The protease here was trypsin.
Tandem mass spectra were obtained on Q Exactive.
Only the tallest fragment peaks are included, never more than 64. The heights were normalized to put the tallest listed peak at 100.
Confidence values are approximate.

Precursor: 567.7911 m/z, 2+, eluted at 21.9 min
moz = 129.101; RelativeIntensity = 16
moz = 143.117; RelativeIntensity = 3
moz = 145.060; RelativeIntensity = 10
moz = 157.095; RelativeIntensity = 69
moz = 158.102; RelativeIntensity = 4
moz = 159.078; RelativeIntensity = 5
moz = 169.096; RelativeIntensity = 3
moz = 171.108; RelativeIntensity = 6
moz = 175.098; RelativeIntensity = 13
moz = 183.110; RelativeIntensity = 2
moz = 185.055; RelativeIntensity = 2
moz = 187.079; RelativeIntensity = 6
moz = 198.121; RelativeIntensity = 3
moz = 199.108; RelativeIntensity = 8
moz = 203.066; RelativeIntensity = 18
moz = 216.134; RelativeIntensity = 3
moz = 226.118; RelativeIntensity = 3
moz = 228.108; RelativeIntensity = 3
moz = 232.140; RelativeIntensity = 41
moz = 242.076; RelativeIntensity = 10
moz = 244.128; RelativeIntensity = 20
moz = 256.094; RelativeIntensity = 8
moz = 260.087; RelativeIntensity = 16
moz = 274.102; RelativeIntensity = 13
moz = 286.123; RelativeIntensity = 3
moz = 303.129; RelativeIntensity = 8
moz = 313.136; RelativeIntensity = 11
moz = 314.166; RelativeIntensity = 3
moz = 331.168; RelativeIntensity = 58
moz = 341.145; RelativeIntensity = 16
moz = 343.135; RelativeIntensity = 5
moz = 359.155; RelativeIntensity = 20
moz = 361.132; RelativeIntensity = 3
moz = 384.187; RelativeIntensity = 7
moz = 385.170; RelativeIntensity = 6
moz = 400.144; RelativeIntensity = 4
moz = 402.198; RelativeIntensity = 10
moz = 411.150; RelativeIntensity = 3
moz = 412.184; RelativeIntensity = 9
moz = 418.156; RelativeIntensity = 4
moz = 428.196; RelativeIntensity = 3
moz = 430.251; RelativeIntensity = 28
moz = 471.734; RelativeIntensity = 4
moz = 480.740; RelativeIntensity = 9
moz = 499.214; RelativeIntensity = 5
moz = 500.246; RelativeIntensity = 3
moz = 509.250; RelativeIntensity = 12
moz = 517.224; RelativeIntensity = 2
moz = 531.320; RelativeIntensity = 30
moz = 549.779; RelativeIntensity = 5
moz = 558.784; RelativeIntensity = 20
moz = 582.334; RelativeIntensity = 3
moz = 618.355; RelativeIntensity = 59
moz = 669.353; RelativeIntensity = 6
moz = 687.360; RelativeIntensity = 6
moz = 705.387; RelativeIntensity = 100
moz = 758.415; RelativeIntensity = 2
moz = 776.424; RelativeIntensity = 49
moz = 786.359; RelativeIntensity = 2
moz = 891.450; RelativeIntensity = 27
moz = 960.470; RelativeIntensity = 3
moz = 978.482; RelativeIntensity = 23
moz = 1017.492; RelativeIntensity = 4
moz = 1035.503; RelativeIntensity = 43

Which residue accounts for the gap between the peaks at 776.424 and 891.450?
The gap equals 115.026 and corresponds to aspartate (D), which has a residue mass of 115.027.

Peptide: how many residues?
A total of 12 residues.

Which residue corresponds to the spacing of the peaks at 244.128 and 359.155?
A residue mass of 115.027, that of aspartate (D), matches the observed gap of 115.027.

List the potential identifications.
VGSDASSTVVGR
Estimated probability: 0.99

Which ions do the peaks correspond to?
{"129.101": "a2", "145.060": "internal GS", "157.095": "b2", "159.078": "internal AS", "185.055": "internal SD-H2O", "203.066": "internal SD", "216.134": "a3", "226.118": "b3-H2O", "232.140": "y2", "242.076": "internal GSD-H2O", "244.128": "b3", "256.094": "internal SDA-H2O", "260.087": "internal GSD", "274.102": "internal SDA", "341.145": "b4-H2O", "359.155": "b4", "361.132": "internal SDAS", "412.184": "b5-H2O", "480.740": "y10-H2O²⁺", "499.214": "b6-H2O", "509.250": "y11-H2O²⁺", "517.224": "b6", "531.320": "y5", "558.784": "precursor-H2O²⁺", "618.355": "y6", "705.387": "y7", "758.415": "y8-H2O", "776.424": "y8", "786.359": "b9-H2O", "891.450": "y9", "978.482": "y10", "1017.492": "y11-H2O", "1035.503": "y11"}

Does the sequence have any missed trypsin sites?
No site was missed.

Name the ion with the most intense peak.
That peak, m/z 705.387, is y7: the last 7 residues (SSTVVGR), charge 1+.

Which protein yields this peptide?
Dirigent protein (GSMUA_319830.1, A0A8D7APT8, Musa acuminata), residues 82 to 93 (other genes whose proteins hold it: 2).

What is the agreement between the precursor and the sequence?
The expected m/z is 567.7911, making the error 0.0 ppm.